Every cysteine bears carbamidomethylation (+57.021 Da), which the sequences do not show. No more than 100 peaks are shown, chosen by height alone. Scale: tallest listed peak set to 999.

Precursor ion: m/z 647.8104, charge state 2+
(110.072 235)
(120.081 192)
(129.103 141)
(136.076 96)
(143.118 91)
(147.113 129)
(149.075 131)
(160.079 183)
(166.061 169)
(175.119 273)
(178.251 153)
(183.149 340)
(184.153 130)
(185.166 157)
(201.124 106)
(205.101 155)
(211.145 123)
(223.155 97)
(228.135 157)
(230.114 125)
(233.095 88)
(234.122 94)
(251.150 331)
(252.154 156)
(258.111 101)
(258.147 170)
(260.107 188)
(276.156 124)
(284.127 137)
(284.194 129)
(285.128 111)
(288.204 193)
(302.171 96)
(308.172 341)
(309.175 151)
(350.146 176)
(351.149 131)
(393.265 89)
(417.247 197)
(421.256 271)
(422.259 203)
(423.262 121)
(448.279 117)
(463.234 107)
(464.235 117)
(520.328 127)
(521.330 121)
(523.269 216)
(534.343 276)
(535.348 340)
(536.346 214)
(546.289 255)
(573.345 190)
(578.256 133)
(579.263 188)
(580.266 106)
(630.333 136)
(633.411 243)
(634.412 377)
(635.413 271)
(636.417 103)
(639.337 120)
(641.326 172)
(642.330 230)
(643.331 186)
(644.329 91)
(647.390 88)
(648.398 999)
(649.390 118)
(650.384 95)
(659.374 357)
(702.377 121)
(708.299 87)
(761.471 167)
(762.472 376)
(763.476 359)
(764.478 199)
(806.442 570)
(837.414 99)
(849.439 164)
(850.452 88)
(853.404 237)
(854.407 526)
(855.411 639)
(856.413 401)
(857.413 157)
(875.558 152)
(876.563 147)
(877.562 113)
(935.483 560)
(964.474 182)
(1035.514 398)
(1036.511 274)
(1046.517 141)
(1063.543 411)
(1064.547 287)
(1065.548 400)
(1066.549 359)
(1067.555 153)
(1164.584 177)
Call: MQADFEGVLER, probable, 90%
Modifications: none
Calculated monoisotopic mass: 1293.6023 Da
Precursor error: +3.0 ppm
Share of listed intensity explained: 10%
Bond coverage: 6 of 10
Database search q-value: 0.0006
Observed mass: 1293.606 Da
Stretches of unproven order: M1-Q2, E6-V8, L9-E10
Interpreted peaks: [(175.119, "y1"), (417.247, "y3"), (702.377, "y6"), (849.439, "y7"), (964.474, "y8"), (1035.514, "y9"), (260.107, "b2"), (120.081, "F immonium"), (1036.511, "y9 isotope")]
Apparently also in the isolation window: IHGILVQLPLPDHIDEK, 3+, precursor 646.37. Ions: y1 147.113, b2 251.150, y2 276.156, b3 308.172, b4 421.256, b5 534.343, b6 633.411, y5 641.326, b7 761.471, y7 853.404, y9 1063.543

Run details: The sample was prepared from Moorella thermoacetica ATCC 39073. Enzyme used for proteolysis: trypsin. Run on Orbitrap Fusion Lumos, fragmented with HCD.